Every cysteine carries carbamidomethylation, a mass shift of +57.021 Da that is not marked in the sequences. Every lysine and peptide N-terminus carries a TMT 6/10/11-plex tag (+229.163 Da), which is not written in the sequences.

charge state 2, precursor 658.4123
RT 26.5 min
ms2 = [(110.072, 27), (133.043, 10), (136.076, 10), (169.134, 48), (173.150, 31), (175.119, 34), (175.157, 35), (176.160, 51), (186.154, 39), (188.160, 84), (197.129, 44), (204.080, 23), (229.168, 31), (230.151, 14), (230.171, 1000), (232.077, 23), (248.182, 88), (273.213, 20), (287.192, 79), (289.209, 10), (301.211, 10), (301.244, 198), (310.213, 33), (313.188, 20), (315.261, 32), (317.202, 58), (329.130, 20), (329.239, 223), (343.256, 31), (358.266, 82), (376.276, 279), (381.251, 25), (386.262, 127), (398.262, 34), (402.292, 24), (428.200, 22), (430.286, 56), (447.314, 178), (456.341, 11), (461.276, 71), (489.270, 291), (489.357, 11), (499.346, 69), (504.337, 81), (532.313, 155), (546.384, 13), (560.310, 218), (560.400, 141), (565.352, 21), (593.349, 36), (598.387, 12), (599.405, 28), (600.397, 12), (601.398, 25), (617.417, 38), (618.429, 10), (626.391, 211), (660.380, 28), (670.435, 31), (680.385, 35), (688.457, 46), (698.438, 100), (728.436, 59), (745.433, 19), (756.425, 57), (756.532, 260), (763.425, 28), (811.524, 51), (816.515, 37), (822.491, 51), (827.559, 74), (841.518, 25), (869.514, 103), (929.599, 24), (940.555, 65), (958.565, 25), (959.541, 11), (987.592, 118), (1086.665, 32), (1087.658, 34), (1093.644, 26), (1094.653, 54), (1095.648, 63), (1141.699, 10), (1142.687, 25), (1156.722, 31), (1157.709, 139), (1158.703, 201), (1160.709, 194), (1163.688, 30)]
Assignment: VCAPVLAK (confident, 99%)
Modified residues: only the fixed ones
Formula: C54[13C]8H108N12[15N]2O14S
Explained intensity: 52%
Backbone bonds with an ion: 6 of 7
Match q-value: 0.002
Taxon: Homo sapiens
Neutral mass: 1314.810 Da
Fragment annotation:
| m/z | ion |
|---|---|
| 133.043 | Imm-C(cam) |
| 230.171 | intact tag |
| 301.244 | a1 |
| 310.213 | internal PVL |
| 329.130 | internal CAP |
| 329.239 | b1 |
| 358.266 | y1-H2O |
| 376.276 | y1 |
| 381.251 | internal APVL |
| 428.200 | internal CAPV |
| 430.286 | y2-NH3 |
| 447.314 | y2 |
| 461.276 | a2 |
| 489.270 | b2 |
| 532.313 | a3 |
| 560.310 | b3 |
| 560.400 | y3 |
| 728.436 | a5 |
| 756.425 | b5 |
| 827.559 | y6 |
| 841.518 | a6 |
| 869.514 | b6 |
| 940.555 | b7 |
| 987.592 | y7 |

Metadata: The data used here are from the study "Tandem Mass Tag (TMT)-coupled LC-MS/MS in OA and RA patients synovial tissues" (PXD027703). The sample derives from Homo sapiens. Synovial tissue lysed in SDT buffer (SDS, Tris, DTT), trypsin digestion, TMT labelling, high pH reversed-phase fractionation into fractions, LC-MS/MS on Q Exactive. Sample conditions: run type: fraction series; material: synovial tissue; mixed groups: rheumatoid arthritis pools and osteoarthritis pools; extract: high pH reversed-phase peptide fraction. Digestion was done with trypsin. Fragment spectra were generated by HCD and measured on Q Exactive.